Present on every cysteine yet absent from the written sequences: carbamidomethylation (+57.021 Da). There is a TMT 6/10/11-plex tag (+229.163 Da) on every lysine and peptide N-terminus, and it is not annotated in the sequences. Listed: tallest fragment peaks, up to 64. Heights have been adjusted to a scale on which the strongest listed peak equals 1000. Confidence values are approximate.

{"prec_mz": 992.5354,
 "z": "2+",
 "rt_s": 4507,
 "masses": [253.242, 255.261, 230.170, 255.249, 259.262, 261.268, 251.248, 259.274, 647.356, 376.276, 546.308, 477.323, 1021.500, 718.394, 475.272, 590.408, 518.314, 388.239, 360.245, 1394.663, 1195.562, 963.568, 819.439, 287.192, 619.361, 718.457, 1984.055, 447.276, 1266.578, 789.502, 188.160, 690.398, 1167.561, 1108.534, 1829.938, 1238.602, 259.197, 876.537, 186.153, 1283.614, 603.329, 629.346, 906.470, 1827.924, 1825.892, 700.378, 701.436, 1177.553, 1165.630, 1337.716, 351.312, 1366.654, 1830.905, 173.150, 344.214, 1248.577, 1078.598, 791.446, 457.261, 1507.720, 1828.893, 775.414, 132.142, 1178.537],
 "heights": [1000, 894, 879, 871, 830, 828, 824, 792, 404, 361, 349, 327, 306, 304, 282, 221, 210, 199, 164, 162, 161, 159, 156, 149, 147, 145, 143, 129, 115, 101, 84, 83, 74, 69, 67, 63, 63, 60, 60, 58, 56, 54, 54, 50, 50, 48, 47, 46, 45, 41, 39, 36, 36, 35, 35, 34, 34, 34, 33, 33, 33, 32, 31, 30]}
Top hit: GTSATATSDSSAQLTK
Probability correct: 0.99
Modifications: only the fixed ones
Formula: C76[13C]8H144N20[15N]2O32
Monoisotopic mass: 1983.0526 Da
Intensity explained: 45%
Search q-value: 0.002
Neutral mass: 1983.056 Da
Cleavage: one end was not made by the enzyme
Ions assigned: 376.276 [y1]; 477.323 [y2]; 590.408 [y3]; 789.502 [y5]; 876.537 [y6]; 963.568 [y7]; 1078.598 [y8]; 1165.630 [y9]; 1337.716 [y11]; 287.192 [b1]; 388.239 [b2]; 475.272 [b3]; 546.308 [b4]; 647.356 [b5]; 718.394 [b6]; 819.439 [b7]; 906.470 [b8]; 1021.500 [b9]; 1108.534 [b10]; 1195.562 [b11]; 1394.663 [b13]; 701.436 [y4-NH3]; 457.261 [b3-H2O]; 629.346 [b5-H2O]; 700.378 [b6-H2O]; 1177.553 [b11-H2O]; 259.197 [a1]; 360.245 [a2]; 447.276 [a3]; 518.314 [a4]; 619.361 [a5]; 690.398 [a6]; 791.446 [a7]; 1984.055 [precursor]; 230.170 [cleaved tag]

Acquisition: Sample: Mytilus galloprovincialis. Experimental condition: material: oocytes; multiplexed conditions: seawater control, DMSO 1.5 M, ethylene glycol 1.5 M, each cryoprotectant with flash freezing or monitored slow freezing; fraction: 4. The digesting enzyme was trypsin. Recorded on LTQ Orbitrap Elite.